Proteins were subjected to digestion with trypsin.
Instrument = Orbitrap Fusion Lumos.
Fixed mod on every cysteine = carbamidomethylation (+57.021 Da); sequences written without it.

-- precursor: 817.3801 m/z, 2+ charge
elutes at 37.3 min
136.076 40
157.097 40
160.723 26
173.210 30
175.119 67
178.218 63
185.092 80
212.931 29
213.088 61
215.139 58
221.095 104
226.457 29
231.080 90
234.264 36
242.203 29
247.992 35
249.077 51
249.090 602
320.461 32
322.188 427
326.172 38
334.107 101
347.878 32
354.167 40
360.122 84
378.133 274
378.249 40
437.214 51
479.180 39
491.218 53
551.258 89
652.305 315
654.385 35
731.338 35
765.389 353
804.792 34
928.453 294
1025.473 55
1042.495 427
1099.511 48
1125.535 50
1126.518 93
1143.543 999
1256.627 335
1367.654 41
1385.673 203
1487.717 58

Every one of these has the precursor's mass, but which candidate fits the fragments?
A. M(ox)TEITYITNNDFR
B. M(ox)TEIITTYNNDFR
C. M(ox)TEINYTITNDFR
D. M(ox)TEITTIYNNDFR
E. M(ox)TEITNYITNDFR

E. Count of matched b and y ions: 11 for A, 10 for B, 12 for C, 11 for D and 14 for E.

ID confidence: 99%
Peaks accounted for: [(136.076, "immonium Y"), (175.119, "y1+"), (185.092, "b2-CH4SO+"), (215.139, "internal IT"), (221.095, "a2+"), (231.080, "b2-H2O+"), (249.090, "b2+"), (322.188, "y2+"), (360.122, "b3-H2O+"), (378.133, "b3+"), (437.214, "y3+"), (491.218, "b4+"), (551.258, "y4+"), (652.305, "y5+"), (765.389, "y6+"), (928.453, "y7+"), (1025.473, "y8-NH3+"), (1042.495, "y8+"), (1125.535, "y9-H2O+"), (1126.518, "y9-NH3+"), (1143.543, "y9+"), (1256.627, "y10+"), (1367.654, "y11-H2O+"), (1385.673, "y11+")]